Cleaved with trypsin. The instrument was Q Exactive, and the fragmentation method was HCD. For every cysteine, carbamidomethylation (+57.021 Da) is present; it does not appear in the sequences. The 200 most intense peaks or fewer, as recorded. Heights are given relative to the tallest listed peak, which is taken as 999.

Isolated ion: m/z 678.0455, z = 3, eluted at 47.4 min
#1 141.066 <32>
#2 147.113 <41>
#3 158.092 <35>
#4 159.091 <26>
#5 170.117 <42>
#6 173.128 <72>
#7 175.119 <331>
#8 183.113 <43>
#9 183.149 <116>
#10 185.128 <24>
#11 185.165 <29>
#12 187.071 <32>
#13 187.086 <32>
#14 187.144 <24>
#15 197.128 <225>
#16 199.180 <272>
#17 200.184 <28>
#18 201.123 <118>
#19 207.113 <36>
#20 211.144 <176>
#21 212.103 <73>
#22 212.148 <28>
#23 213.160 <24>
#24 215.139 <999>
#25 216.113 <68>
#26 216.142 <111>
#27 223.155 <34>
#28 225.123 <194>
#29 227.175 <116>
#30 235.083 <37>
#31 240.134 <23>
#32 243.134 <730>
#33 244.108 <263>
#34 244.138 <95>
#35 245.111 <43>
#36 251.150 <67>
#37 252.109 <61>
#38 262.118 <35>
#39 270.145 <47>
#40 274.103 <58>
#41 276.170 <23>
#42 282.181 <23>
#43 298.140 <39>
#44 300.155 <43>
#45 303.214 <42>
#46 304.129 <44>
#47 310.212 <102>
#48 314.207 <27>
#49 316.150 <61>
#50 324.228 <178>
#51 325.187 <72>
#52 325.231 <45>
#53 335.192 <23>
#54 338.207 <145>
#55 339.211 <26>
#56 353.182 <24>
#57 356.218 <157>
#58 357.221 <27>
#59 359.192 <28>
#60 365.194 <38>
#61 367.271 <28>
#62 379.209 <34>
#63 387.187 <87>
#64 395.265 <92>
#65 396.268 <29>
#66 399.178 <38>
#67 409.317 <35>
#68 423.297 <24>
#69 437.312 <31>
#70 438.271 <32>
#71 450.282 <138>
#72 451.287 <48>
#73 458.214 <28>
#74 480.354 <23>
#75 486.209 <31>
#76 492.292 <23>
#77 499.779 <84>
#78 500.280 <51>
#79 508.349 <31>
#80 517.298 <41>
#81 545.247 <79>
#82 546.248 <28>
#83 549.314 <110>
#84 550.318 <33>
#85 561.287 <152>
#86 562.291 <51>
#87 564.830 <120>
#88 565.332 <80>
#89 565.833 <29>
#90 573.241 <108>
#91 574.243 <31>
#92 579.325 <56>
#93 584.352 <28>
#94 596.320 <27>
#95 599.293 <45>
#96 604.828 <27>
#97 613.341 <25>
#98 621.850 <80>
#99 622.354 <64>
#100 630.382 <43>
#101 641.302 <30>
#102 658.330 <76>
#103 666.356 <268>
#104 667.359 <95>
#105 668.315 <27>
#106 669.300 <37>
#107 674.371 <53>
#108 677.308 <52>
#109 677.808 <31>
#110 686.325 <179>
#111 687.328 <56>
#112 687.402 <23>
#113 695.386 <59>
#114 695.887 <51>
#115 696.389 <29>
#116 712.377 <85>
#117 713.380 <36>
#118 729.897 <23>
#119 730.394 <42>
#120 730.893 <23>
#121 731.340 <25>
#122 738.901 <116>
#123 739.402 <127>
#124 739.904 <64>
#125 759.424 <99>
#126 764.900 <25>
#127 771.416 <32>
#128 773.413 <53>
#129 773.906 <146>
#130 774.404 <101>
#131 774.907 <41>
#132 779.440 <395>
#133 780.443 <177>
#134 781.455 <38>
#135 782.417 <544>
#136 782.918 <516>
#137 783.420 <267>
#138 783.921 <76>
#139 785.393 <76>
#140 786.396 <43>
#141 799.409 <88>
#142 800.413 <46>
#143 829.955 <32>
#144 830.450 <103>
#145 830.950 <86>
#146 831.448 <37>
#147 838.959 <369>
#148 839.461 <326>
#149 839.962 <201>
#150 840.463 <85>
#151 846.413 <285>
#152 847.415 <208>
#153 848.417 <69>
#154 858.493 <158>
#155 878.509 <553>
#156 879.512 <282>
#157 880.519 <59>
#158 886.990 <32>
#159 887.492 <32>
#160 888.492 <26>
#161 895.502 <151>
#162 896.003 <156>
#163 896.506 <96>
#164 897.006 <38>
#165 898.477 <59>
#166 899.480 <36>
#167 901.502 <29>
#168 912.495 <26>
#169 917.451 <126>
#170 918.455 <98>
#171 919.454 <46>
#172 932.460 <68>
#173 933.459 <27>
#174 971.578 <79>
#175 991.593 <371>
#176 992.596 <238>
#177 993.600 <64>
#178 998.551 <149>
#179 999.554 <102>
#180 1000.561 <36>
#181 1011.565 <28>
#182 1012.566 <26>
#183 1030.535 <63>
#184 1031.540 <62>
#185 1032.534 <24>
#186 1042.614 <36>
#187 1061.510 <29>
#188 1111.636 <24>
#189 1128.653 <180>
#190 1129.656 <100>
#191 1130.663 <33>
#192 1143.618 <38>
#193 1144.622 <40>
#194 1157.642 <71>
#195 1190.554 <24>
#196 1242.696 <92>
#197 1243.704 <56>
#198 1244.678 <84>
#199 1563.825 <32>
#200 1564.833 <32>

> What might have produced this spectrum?
1) ELIISSFNHLVLSEFKR [near certain, 99%]

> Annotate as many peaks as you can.
  175.119 y1
  303.214 y2
  450.282 y3
  579.325 y4
  666.356 y5
  779.440 y6
  878.509 y7
  991.593 y8
  1128.653 y9
  564.830 y9++
  1242.696 y10
  621.850 y10++
  695.386 y11++
  738.901 y12++
  1563.825 y13
  782.417 y13++
  838.959 y14++
  895.502 y15++
  243.134 b2
  356.218 b3
  158.092 y1-NH3
  613.341 y10-NH3++
  729.897 y12-H2O++
  730.394 y12-NH3++
  773.413 y13-H2O++
  773.906 y13-NH3++
  829.955 y14-H2O++
  830.450 y14-NH3++
  886.990 y15-NH3++
  225.123 b2-H2O
  338.207 b3-H2O
  215.139 a2
  173.128 internal-IS-CO
  183.113 internal-IS-H2O
  185.165 internal-LV-CO
  199.180 internal-LI-CO
  201.123 internal-IS
  213.160 internal-LV
  223.155 internal-HL-CO
  227.175 internal-LI
  251.150 internal-HL
  252.109 internal-NH
  262.118 internal-FN
  276.170 internal-FK
  314.207 internal-IIS
  365.194 internal-NHL
  399.178 internal-FNH
  486.209 internal-SFNH
  200.184 internal-LI-CO isotope
  216.142 a2 isotope
  244.138 b2 isotope
  339.211 b3-H2O isotope
  357.221 b3 isotope
  451.287 y3 isotope
  565.332 y9++ isotope
  565.833 y9++ 2nd isotope
  622.354 y10++ isotope
  667.359 y5 isotope
  695.887 y11++ isotope
  696.389 y11++ 2nd isotope
  730.893 y12-NH3++ isotope
  739.402 y12++ isotope
  739.904 y12++ 2nd isotope
  774.404 y13-NH3++ isotope
  774.907 y13-NH3++ 2nd isotope
  780.443 y6 isotope
  782.918 y13++ isotope
  783.420 y13++ 2nd isotope
  783.921 y13++ 3rd isotope
  830.950 y14-NH3++ isotope
  831.448 y14-NH3++ 2nd isotope
  839.461 y14++ isotope
  839.962 y14++ 2nd isotope
  840.463 y14++ 3rd isotope
  879.512 y7 isotope
  880.519 y7 2nd isotope
  887.492 y15-NH3++ isotope
  896.003 y15++ isotope
  896.506 y15++ 2nd isotope
  897.006 y15++ 3rd isotope
  992.596 y8 isotope
  993.600 y8 2nd isotope
  1129.656 y9 isotope
  1130.663 y9 2nd isotope
  1243.704 y10 isotope
  1564.833 y13 isotope

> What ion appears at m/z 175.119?
mz=175.119; ion=y1; description=the last residue (R), charge 1+

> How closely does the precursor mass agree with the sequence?
Expected m/z 678.0457; deviation -0.3 ppm.

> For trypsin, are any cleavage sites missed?
Missed sites: 1, after K16.

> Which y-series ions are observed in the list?
y1, y2, y3, y4, y5, y6, y7, y8, y9, y10, y11, y12, y13, y14 and y15.